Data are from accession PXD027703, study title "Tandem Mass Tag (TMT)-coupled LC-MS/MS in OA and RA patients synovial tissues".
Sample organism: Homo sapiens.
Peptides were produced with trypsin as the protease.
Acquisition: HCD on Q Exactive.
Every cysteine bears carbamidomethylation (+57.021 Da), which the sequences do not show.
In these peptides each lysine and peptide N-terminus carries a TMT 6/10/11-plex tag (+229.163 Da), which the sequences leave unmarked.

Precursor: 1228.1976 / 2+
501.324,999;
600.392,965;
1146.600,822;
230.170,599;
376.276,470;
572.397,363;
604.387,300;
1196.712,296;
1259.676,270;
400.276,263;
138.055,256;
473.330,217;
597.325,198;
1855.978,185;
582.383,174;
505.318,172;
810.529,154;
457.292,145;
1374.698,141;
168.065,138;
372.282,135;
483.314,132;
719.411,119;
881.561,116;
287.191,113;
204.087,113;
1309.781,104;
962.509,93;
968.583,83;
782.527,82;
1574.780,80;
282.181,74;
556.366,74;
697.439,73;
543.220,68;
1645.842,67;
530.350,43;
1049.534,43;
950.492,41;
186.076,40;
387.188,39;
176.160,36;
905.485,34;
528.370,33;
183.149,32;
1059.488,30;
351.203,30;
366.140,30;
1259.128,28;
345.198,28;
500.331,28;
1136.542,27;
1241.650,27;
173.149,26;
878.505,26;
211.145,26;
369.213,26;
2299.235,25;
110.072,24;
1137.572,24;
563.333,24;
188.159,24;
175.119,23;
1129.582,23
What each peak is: y1 +K = 376.276, y2 +E = 505.318, y3 +V = 604.387, y4 +D = 719.411, y5 +W = 905.485, y6 +G = 962.509, y7 +S = 1049.534, y8 +P = 1146.600, y9 +I = 1259.676, y10 +D = 1374.698, y13 +ASI = 1645.842, y15 +PI = 1855.978, b1 +G = 287.191, b2 +L = 400.276, b3 +T = 501.324, b4 +V = 600.392, b5 +P = 697.439, b6 +I = 810.529, b7 +A = 881.561, b8 +S = 968.583, b10 +ID = 1196.712, b11 +I = 1309.781, y8-NH3 = 1129.582, y9-H2O = 1241.650, b3-H2O = 483.314, b4-H2O = 582.383, a2 = 372.282, a3 = 473.330, a4 = 572.397, a6 = 782.527, internal PI-CO = 183.149, internal PI = 211.145, internal PIA = 282.181, internal PIAS = 369.213, internal ASID = 387.188, internal PSGWD = 543.220, internal PIASID = 597.325, intact tag = 230.170
Matches:
1. GLTVPIASIDIPSGWDVEK - very strong, 99%
Modified residues: only the fixed ones
Elemental formula: C107[13C]8H185N23[15N]2O33
Mass error: +1.3 ppm
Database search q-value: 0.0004
Source protein: NAD(P)H-hydrate epimerase (NAXE, Q8NCW5)
Species: Homo sapiens
Neutral mass: 2454.381 Da